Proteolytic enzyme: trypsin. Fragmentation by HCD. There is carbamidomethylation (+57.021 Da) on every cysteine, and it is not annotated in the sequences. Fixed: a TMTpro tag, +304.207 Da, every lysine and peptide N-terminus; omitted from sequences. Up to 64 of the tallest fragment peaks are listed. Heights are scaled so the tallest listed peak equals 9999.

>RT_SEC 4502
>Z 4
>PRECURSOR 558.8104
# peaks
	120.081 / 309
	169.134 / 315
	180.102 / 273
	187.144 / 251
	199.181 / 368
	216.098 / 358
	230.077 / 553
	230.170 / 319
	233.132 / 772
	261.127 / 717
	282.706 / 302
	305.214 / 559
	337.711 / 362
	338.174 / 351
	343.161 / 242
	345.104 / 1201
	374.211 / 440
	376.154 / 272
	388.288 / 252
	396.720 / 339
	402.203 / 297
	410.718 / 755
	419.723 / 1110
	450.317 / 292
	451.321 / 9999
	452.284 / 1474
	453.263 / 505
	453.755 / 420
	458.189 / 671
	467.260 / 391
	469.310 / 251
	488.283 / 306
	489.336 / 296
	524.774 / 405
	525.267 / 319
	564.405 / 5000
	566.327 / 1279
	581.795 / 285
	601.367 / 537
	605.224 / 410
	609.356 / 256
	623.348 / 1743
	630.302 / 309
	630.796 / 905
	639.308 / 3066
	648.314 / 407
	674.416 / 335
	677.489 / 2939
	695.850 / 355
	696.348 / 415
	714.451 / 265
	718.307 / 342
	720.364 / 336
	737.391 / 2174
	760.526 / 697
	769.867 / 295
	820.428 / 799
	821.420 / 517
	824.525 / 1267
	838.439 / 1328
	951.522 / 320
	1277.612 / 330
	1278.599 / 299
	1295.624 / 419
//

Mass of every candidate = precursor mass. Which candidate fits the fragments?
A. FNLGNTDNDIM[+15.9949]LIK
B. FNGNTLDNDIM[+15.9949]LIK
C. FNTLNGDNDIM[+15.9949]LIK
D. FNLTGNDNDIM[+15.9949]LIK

The answer is B, FNGNTLDNDIM[+15.9949]LIK.

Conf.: confident
Assigned peaks: 120.081 [immonium F]; 216.098 [NT internal]; 230.077 [DN internal]; 233.132 [IM[+15.9949]-28 internal]; 261.127 [IM[+15.9949] internal]; 282.706 [y2^2]; 305.214 [intact tag]; 343.161 [LDN internal]; 345.104 [DND internal]; 374.211 [IM[+15.9949]L internal]; 376.154 [DIM[+15.9949] internal]; 451.321 [y1]; 452.284 [b1]; 458.189 [LDND internal]; 469.310 [y5^2]; 564.405 [y2]; 566.327 [b2]; 623.348 [b3]; 677.489 [y3]; 720.364 [b4-17]; 737.391 [b4]; 760.526 [y4-64]; 820.428 [b5-18]; 821.420 [b5-17]; 824.525 [y4]; 838.439 [b5]; 951.522 [b6]; 1277.612 [b9-18]; 1278.599 [b9-17]; 1295.624 [b9]